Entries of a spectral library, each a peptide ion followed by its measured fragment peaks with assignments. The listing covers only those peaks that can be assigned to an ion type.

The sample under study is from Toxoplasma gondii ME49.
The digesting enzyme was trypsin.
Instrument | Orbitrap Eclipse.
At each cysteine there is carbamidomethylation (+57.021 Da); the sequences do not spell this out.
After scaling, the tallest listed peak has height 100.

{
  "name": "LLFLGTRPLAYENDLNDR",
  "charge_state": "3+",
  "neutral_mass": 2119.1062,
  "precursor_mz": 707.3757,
  "mz": [120.080, 136.075, 175.119, 199.180, 211.144, 227.175, 233.164, 261.159, 315.177, 374.243, 517.273, 632.305, 746.343, 788.886, 808.890, 817.399, 873.941, 874.442, 875.393, 938.966, 939.459, 947.475, 947.976, 1004.013, 1004.511, 1038.450, 1082.677, 1109.471, 1319.626],
  "intensity": [12, 5, 8, 30, 2, 25, 9, 3, 2, 7, 11, 2, 8, 3, 6, 49, 25, 39, 5, 4, 6, 60, 100, 4, 11, 4, 3, 2, 8],
  "ion": ["immonium F", "immonium Y", "y1", "a2", "int(PL)", "b2", "int(LF-CO)", "int(LF)", "int(GTR)", "b3", "y4", "y5", "y6", "y13++", "y14-NH3++", "y14++", "y15++", "y15++ isotope", "y7", "y16-NH3++", "y16-NH3++ isotope", "y16++", "y16++ isotope", "y17++", "y17++ isotope", "y8", "b10", "y9", "y11"]
}
Posterior probability: 99%

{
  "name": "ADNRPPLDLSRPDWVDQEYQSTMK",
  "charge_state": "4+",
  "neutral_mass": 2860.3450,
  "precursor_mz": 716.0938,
  "mz": [129.102, 130.087, 136.075, 159.076, 159.091, 187.071, 244.093, 277.638, 379.199, 457.217, 466.234, 577.267, 594.293, 618.326, 724.372, 757.358, 817.411, 866.947, 879.439, 886.401, 892.442, 924.455, 988.477, 1014.463, 1053.014, 1129.492],
  "intensity": [13, 10, 24, 6, 8, 12, 12, 9, 9, 8, 22, 11, 19, 9, 100, 53, 91, 49, 28, 40, 17, 67, 24, 13, 28, 28],
  "ion": ["y1-H2O", "y1-NH3", "immonium Y", "a2", "immonium W", "b2", "int(DQ)", "b5++", "y3", "b4", "y4", "y5-NH3", "y5", "b11++", "b13++", "y6", "b14++", "b15++", "b8", "y7", "y22+++", "b16++", "b17++", "y8", "b18++", "y9"]
}
Posterior probability: 99%